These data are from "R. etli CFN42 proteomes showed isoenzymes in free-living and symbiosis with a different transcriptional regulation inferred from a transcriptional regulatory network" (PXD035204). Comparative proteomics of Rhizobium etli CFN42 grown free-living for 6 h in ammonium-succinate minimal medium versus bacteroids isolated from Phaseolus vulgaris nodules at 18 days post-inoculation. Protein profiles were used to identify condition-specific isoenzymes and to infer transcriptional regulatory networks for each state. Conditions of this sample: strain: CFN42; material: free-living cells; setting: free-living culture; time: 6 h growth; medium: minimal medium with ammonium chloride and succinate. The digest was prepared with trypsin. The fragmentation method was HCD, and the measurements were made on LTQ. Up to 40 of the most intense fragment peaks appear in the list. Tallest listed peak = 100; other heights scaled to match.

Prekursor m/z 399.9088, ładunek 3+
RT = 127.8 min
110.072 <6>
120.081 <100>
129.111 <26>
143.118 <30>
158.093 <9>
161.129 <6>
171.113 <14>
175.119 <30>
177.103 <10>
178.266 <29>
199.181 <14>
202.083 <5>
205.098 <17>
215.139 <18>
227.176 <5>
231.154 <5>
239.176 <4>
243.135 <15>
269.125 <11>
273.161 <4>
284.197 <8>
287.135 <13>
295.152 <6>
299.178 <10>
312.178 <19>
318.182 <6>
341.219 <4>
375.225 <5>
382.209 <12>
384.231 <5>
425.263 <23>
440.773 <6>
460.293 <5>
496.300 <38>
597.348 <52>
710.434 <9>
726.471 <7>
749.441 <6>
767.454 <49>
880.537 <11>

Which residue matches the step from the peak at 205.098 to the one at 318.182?
Gap: 113.084 | Match: leucine or isoleucine (L/I) | Residue mass: 113.084

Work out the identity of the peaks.
120.081 [F immonium], 597.348 [y5], 767.454 [y7], 496.300 [y4], 143.118 [GL-CO internal], 175.119 [y1], 425.263 [y3], 312.178 [y2], 215.139 [LT internal], 205.098 [b2], 199.181 [LL-CO internal], 171.113 [GL internal], 880.537 [y8], 299.178 [y5++], 177.103 [a2], 710.434 [y6], 158.093 [y1-NH3], 284.197 [GLL internal], 318.182 [b3], 110.072 [H immonium], 440.773 [y8++], 749.441 [y7-H2O], 295.152 [y2-NH3], 375.225 [y7-H2O++], 384.231 [y7++], 227.176 [LL internal], 341.219 [GLLG internal]

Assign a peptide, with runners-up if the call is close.
FGLLGLTAIHR
Estimated confidence: confident
Other contenders: nothing close

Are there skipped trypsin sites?
Count: 0.